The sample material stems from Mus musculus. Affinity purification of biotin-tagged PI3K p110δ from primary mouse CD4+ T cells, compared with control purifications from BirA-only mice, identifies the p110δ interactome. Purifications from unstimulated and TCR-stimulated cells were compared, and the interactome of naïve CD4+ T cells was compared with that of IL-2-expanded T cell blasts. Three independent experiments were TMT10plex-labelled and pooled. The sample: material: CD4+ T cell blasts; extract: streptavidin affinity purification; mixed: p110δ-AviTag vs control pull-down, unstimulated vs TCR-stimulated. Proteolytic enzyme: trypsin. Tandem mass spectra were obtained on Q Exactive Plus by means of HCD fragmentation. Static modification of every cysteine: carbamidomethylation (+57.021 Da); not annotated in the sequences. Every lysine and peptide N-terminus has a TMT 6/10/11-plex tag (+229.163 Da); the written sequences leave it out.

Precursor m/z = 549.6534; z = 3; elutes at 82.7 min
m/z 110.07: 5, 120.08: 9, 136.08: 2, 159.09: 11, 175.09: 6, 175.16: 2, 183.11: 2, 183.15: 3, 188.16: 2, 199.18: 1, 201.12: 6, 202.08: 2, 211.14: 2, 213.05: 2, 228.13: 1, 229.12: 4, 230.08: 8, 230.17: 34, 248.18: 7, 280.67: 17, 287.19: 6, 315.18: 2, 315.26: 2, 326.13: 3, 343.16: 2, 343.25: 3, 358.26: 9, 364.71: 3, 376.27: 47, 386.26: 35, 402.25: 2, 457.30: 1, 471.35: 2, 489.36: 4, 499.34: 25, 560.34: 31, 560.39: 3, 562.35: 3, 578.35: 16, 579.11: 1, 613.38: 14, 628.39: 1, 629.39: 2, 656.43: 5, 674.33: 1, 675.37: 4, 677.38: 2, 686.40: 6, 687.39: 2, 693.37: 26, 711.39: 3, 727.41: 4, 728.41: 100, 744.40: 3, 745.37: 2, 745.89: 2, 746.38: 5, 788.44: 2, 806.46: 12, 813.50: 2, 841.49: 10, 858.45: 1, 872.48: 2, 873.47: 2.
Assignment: GVINDILDW(+15.99)K (0.75)
Interpreted peaks: imm(W) at 159.09, internal-DI-CO at 201.12, internal-ND-CO at 202.08, internal-IN at 228.13, internal-DI at 229.12, internal-ND at 230.08, tag ion at 230.17, b1 at 287.19, internal-IND at 343.16, a2 at 358.26, y1 at 376.27, b2 at 386.26, a3 at 471.35, b3 at 499.34, y2-H2O at 560.34, y2 at 578.35, b4 at 613.38, y3-H2O at 675.37, y3 at 693.37, b5-NH3 at 711.39, b5 at 728.41, y4-H2O at 788.44, y4 at 806.46, a6 at 813.50, b6 at 841.49